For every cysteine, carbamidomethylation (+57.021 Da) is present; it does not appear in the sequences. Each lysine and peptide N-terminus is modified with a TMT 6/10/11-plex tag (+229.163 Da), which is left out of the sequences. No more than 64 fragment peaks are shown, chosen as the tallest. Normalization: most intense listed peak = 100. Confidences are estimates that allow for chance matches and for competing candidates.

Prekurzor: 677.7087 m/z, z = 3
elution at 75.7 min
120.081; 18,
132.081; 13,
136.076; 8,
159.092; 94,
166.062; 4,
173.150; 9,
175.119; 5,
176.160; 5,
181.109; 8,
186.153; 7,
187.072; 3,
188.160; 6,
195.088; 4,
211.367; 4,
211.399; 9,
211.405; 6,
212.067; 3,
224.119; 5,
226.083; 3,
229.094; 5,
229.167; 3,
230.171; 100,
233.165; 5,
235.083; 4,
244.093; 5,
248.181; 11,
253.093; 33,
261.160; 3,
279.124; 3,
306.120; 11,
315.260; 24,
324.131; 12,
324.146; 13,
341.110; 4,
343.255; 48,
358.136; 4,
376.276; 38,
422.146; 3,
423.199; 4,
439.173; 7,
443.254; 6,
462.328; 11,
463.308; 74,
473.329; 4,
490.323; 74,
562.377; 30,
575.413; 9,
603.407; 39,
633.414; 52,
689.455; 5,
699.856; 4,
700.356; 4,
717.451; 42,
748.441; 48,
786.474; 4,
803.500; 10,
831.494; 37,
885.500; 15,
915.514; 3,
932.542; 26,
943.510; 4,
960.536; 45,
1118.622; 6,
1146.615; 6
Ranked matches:
1) LFINNEWHDAVSK	99%
Elemental formula: C88[13C]8H145N21[15N]2O25
Mass error: +2.5 ppm
Share of listed intensity explained: 87%
Cleavages seen: 12 of 12
Organism: Mus musculus
Stretches of unproven order: none
Labelled peaks:
120.081; 18 immonium F,
132.081; 13 ?,
136.076; 8 ?,
159.092; 94 immonium W,
166.062; 4 ?,
173.150; 9 ?,
175.119; 5 ?,
176.160; 5 ?,
181.109; 8 ?,
186.153; 7 ?,
187.072; 3 internal-DA,
188.160; 6 ?,
195.088; 4 ?,
211.367; 4 ?,
211.399; 9 ?,
211.405; 6 ?,
212.067; 3 ?,
224.119; 5 ?,
226.083; 3 internal-NE-H2O,
229.094; 5 internal-NN,
229.167; 3 ?,
230.171; 100 intact tag,
233.165; 5 internal-FI-CO,
235.083; 4 ?,
244.093; 5 internal-NE,
248.181; 11 ?,
253.093; 33 internal-HD,
261.160; 3 internal-FI,
279.124; 3 ?,
306.120; 11 ?,
315.260; 24 a1,
324.131; 12 internal-HDA,
324.146; 13 internal-WH,
341.110; 4 ?,
343.255; 48 b1,
358.136; 4 internal-NNE,
376.276; 38 y1,
422.146; 3 ?,
423.199; 4 internal-HDAV,
439.173; 7 internal-WHD,
443.254; 6 y6^2,
462.328; 11 a2,
463.308; 74 y2,
473.329; 4 ?,
490.323; 74 b2,
562.377; 30 y3,
575.413; 9 a3,
603.407; 39 b3,
633.414; 52 y4,
689.455; 5 a4,
699.856; 4 b9^2,
700.356; 4 b9^2+i,
717.451; 42 b4,
748.441; 48 y5,
786.474; 4 ?,
803.500; 10 a5,
831.494; 37 b5,
885.500; 15 y6,
915.514; 3 ?,
932.542; 26 a6,
943.510; 4 b6-NH3,
960.536; 45 b6,
1118.622; 6 a7,
1146.615; 6 b7

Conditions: The biological source of the sample is Mus musculus. The sample: material: liver. Digestion: trypsin. MS used: Q Exactive HF.